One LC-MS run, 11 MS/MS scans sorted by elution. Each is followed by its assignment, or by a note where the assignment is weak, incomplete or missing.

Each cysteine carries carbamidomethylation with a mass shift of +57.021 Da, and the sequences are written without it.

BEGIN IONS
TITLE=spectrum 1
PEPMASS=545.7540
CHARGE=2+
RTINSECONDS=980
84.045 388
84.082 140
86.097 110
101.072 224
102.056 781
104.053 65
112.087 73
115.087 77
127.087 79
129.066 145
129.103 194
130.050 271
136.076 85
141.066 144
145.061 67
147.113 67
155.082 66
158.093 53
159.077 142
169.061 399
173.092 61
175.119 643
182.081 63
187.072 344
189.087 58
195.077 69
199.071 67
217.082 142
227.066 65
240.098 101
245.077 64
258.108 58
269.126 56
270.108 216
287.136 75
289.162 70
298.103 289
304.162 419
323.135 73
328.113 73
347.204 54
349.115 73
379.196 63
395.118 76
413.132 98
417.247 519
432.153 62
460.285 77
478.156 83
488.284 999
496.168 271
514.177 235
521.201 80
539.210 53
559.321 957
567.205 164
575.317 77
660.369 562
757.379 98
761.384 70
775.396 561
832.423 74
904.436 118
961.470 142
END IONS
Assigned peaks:
  175.12 y1
  304.16 y2
  417.25 y3
  488.28 y4
  559.32 y5
  660.37 y6
  775.40 y7
  904.44 y8
  187.07 b2
  158.09 y1-NH3
  287.14 y2-NH3
  757.38 y7-H2O
  379.20 y7-H2O(2+)
  169.06 b2-H2O
  298.10 b3-H2O
  413.13 b4-H2O
  514.18 b5-H2O
  102.06 a1
  159.08 a2
  155.08 internal-TA-H2O
  173.09 internal-TA
  189.09 internal-DT-CO
  199.07 internal-DT-H2O
  217.08 internal-DT
  227.07 internal-ED-H2O
  245.08 internal-ED
  84.05 imm. E-H2O
  86.10 imm. L/I
  112.09 imm. R-NH3
Top candidate: EGEDTAAIER - almost certain, 99%

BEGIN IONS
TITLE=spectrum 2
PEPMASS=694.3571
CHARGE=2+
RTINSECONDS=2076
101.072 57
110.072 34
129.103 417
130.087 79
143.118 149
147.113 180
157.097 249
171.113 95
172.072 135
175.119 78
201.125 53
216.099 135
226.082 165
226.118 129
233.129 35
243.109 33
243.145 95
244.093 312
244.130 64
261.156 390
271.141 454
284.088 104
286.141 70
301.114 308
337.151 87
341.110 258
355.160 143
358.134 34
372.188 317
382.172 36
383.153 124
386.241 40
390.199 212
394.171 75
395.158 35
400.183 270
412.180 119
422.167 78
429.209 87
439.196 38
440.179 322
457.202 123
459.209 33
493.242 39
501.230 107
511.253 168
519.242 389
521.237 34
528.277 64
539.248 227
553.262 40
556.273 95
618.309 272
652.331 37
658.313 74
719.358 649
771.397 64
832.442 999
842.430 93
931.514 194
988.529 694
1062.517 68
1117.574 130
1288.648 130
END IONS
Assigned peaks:
  147.11 y1
  261.16 y2
  390.20 y3
  519.24 y4
  618.31 y5
  719.36 y6
  832.44 y7
  931.51 y8
  988.53 y9
  1117.57 y10
  1288.65 y12
  157.10 b2
  271.14 b3
  400.18 b4
  457.20 b5
  556.27 b6
  130.09 y1-NH3
  244.13 y2-NH3
  372.19 y3-H2O
  501.23 y4-H2O
  382.17 b4-H2O
  383.15 b4-NH3
  439.20 b5-H2O
  440.18 b5-NH3
  539.25 b6-NH3
  652.33 b7-NH3
  129.10 a2
  243.15 a3
  429.21 a5
  528.28 a6
  172.07 internal-GN
  201.13 internal-TV
  216.10 internal-NE-CO
  226.08 internal-NE-H2O
  244.09 internal-NE
  286.14 internal-EGV
  301.11 internal-GNE
  358.13 internal-GNEG
  459.21 internal-TVEE
Top candidate: VGNEGVITVEENK - almost certain, 99%

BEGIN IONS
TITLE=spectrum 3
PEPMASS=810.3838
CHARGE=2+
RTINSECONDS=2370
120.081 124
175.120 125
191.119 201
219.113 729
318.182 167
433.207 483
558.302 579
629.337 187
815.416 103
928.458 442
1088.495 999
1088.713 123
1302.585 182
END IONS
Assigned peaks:
  175.12 y1
  558.30 y5
  629.34 y6
  928.46 y10
  1088.50 y11
  1302.59 y13
  219.11 b2
  318.18 b3
  433.21 b4
  191.12 a2
  120.08 imm. F
Top candidate: AFVDVCGGGQAPTQGR - almost certain, 99%

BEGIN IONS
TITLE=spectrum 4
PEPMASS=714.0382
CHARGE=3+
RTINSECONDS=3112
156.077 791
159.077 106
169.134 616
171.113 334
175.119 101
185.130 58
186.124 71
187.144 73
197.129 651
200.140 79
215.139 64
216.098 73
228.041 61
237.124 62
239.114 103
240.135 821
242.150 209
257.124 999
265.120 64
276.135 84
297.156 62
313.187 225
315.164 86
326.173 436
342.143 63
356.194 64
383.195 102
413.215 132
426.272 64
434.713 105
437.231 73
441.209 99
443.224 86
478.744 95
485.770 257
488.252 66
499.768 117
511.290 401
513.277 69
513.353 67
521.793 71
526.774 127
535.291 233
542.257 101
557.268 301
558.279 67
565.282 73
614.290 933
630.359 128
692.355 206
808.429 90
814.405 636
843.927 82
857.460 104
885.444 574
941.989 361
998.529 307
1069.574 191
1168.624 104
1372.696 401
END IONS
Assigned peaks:
  156.08 y1
  257.12 y2
  356.19 y3
  413.22 y4
  557.27 y6
  614.29 y7
  814.41 y9
  885.44 y10
  443.22 y10(2+)
  998.53 y11
  499.77 y11(2+)
  1372.70 y14
  843.93 y17(2+)
  941.99 y19(2+)
  159.08 b2
  239.11 y2-H2O
  240.14 b3-H2O
  169.13 internal-VP-CO
  171.11 internal-AV
  185.13 internal-IA
  186.12 internal-GK
  197.13 internal-VP
  216.10 internal-TGG
  297.16 internal-EGK-H2O
  315.16 internal-EGK
  326.17 internal-PVE
  383.20 internal-PVEG
  488.25 internal-PYNI
  511.29 internal-PVEGK
Top candidate: GTVPVEGKPYNIAVTGGSGVTH - almost certain, 99%

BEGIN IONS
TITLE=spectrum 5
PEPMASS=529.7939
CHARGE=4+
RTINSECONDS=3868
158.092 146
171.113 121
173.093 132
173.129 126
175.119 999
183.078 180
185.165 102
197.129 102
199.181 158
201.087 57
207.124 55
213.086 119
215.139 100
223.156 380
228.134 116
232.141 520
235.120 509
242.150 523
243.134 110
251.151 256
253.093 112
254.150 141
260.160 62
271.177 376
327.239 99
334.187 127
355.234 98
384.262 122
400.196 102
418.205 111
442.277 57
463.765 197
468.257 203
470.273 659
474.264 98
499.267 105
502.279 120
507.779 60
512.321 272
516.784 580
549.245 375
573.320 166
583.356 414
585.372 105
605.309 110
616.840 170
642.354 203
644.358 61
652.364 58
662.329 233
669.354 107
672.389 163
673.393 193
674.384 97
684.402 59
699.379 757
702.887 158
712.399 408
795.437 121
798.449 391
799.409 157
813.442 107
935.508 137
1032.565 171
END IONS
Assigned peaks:
  175.12 y1
  474.26 y4
  642.35 y6
  699.38 y7
  798.45 y8
  935.51 y9
  468.26 y9(2+)
  1032.57 y10
  516.78 y10(2+)
  573.32 y11(2+)
  616.84 y12(2+)
  652.36 y13(2+)
  702.89 y14(2+)
  470.27 b4
  583.36 b5
  712.40 b6
  813.44 b7
  158.09 y1-NH3
  507.78 y10-H2O(2+)
  795.44 b7-H2O
  442.28 a4
  684.40 a6
  173.09 internal-TA
  183.08 internal-AE-H2O
  201.09 internal-AE
  207.12 internal-PH-CO
  215.14 internal-EI-CO
  235.12 internal-PH
  243.13 internal-EI
  254.15 internal-VGP
  334.19 internal-PHV
Top candidate: LRAEIETASLPHVGPAAIDR - almost certain, 99%

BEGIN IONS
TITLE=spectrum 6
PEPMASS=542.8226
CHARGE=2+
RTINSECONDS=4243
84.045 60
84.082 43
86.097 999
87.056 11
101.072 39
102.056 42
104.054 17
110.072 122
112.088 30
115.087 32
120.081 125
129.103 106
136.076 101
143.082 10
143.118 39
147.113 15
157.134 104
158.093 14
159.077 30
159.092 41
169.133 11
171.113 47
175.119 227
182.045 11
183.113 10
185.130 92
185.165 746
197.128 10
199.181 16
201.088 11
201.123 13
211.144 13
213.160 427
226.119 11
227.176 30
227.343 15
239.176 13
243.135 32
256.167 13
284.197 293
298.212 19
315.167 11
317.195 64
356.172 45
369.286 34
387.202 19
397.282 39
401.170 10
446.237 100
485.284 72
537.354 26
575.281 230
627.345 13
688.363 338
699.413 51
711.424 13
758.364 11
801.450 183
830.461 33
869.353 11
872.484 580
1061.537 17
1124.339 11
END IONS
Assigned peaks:
  175.12 y1
  317.20 y3
  446.24 y4
  575.28 y5
  688.36 y6
  801.45 y7
  872.48 y8
  213.16 b2
  284.20 b3
  397.28 b4
  158.09 y1-NH3
  185.17 a2
  369.29 a4
  143.12 internal-VA-CO
  157.13 internal-AL-CO
  171.11 internal-VA
  185.13 internal-AL
  199.18 internal-LL-CO
  201.09 internal-EA
  227.18 internal-LL
  243.14 internal-LE
  298.21 internal-ALL
  401.17 internal-EEAA
  84.05 imm. E-H2O
  86.10 imm. L/I
  102.06 imm. E
  112.09 imm. R-NH3
Top candidate: LVALLEEAAR - almost certain, 99%
Probable co-eluting peptide: AALMTLPGVGR (2+, m/z 543.31): b2 143.08, b3 256.17, y5 485.28, y7 699.41, y8 830.46

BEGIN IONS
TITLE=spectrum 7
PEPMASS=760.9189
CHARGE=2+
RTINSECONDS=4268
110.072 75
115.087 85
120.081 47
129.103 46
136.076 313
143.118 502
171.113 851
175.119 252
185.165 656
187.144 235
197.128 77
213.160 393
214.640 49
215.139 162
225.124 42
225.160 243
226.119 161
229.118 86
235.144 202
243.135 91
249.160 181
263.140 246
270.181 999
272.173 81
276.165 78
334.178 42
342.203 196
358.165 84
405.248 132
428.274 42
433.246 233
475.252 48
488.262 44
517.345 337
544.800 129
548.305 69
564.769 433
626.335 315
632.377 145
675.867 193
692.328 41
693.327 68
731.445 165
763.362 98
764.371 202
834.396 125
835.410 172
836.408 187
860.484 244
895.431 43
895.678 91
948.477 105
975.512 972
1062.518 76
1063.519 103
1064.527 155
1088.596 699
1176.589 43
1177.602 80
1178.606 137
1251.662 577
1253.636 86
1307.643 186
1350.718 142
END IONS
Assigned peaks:
  175.12 y1
  276.17 y2
  517.35 y4
  632.38 y5
  731.45 y6
  860.48 y7
  975.51 y8
  488.26 y8(2+)
  1088.60 y9
  544.80 y9(2+)
  1251.66 y10
  626.34 y10(2+)
  1350.72 y11
  675.87 y11(2+)
  171.11 b2
  270.18 b3
  433.25 b4
  143.12 a2
  405.25 a4
  185.17 internal-IV-CO
  187.14 internal-IT-CO
  197.13 internal-IT-H2O
  213.16 internal-IV
  215.14 internal-IT
  229.12 internal-ID
  235.14 internal-VY-CO
  263.14 internal-VY
  136.08 imm. Y
Top candidate: GIVYIDEVDKITR - almost certain, 99%

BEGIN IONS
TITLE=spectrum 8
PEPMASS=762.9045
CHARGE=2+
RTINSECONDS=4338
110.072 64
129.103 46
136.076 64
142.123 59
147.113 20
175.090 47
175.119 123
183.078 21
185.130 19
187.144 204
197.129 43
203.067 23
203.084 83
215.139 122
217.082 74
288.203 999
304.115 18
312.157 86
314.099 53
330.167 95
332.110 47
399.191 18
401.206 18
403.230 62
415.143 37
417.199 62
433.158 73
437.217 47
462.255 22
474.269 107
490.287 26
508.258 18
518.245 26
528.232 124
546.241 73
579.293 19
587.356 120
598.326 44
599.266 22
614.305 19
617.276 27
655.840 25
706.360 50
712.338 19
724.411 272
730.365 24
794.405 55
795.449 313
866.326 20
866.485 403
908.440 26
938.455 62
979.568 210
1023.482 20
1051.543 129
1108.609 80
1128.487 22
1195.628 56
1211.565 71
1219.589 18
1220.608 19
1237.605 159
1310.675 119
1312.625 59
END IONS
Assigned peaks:
  175.12 y1
  288.20 y2
  403.23 y3
  474.27 y4
  587.36 y5
  724.41 y6
  795.45 y7
  866.49 y8
  979.57 y9
  490.29 y9(2+)
  1108.61 y10
  598.33 y11(2+)
  1310.68 y12
  655.84 y12(2+)
  706.36 y13(2+)
  215.14 b2
  330.17 b3
  417.20 b4
  546.24 b5
  730.37 b7
  938.46 b9
  1051.54 b10
  1237.61 b12
  197.13 b2-H2O
  312.16 b3-H2O
  399.19 b4-H2O
  528.23 b5-H2O
  1219.59 b12-H2O
  187.14 a2
  518.25 a5
  185.13 internal-LA
  203.07 internal-DS
  217.08 internal-TD
  304.12 internal-TDS
  314.10 internal-DSE-H2O
  332.11 internal-DSE
  401.21 internal-SELA
  433.16 internal-TDSE
  437.22 internal-HLAD
  110.07 imm. H
Top candidate: LTDSELAAHLADLR - almost certain, 99%

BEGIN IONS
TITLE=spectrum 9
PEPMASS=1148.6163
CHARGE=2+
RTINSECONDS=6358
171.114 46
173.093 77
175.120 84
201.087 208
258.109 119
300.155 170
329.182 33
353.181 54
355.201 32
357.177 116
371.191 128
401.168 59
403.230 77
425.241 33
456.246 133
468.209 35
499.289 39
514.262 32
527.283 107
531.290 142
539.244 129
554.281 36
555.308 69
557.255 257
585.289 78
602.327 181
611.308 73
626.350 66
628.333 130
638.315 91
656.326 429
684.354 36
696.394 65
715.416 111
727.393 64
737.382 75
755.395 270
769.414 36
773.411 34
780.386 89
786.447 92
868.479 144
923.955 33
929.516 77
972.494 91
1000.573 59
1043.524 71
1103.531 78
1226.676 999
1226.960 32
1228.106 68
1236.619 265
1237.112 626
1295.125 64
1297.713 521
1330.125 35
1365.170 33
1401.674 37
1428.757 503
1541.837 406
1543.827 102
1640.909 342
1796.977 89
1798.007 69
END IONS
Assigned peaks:
  403.23 y5
  531.29 y6
  602.33 y7
  715.42 y8
  786.45 y9
  1000.57 y11
  1226.68 y13
  1297.71 y14
  1428.76 y15
  1541.84 y16
  1640.91 y17
  201.09 b2
  300.16 b3
  371.19 b4
  557.26 b6
  656.33 b7
  755.40 b8
  868.48 b9
  329.18 y4-NH3
  514.26 y6-NH3
  769.41 y9-NH3
  353.18 b4-H2O
  539.24 b6-H2O
  638.32 b7-H2O
  737.38 b8-H2O
  173.09 a2
  628.33 a7
  171.11 internal-AV
  258.11 internal-AEG
  357.18 internal-VAEG
Top candidate: EAVAEGVVIMAPETLALAQGGAAK - almost certain, 99%

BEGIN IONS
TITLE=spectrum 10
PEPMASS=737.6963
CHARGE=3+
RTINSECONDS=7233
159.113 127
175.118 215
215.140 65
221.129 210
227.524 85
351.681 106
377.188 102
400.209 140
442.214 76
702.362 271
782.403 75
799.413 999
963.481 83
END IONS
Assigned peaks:
  175.12 y1
  702.36 y6
  351.68 y6(2+)
  799.41 y7
  400.21 y7(2+)
  377.19 b3
  221.13 a2
  442.21 internal-PMNV
Top candidate: TFQPMNVNFGLYPPLDAMR - about even, 60%

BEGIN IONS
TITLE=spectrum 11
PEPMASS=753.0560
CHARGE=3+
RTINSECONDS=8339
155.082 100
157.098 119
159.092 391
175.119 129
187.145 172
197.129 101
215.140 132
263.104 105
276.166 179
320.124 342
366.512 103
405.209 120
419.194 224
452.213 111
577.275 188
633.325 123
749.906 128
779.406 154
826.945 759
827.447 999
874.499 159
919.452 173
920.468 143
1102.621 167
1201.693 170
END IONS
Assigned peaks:
  175.12 y1
  276.17 y2
  405.21 y3
  633.33 y5
  874.50 y7
  1102.62 y9
  1201.69 y10
  749.91 y13(2+)
  826.95 y15(2+)
  157.10 b2
  419.19 b4
  155.08 internal-PG
  263.10 internal-FD
  320.12 internal-GFD
  452.21 internal-PGPAE
  159.09 imm. W
  827.45 y15(2+) iso1
Top candidate: VGFDWPGPAEVLDKIVEETR - almost certain, 99%

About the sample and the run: Organism: Paracoccus denitrificans PD1222. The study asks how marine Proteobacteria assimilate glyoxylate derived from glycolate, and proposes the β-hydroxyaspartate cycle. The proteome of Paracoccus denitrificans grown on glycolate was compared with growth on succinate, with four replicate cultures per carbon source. The sample: strain: PD1222; material: cells; time: mid-exponential phase; extract: SDS lysate, tryptic peptides (SP3). Peptides were produced with trypsin as the protease. Acquisition instrument: Q Exactive.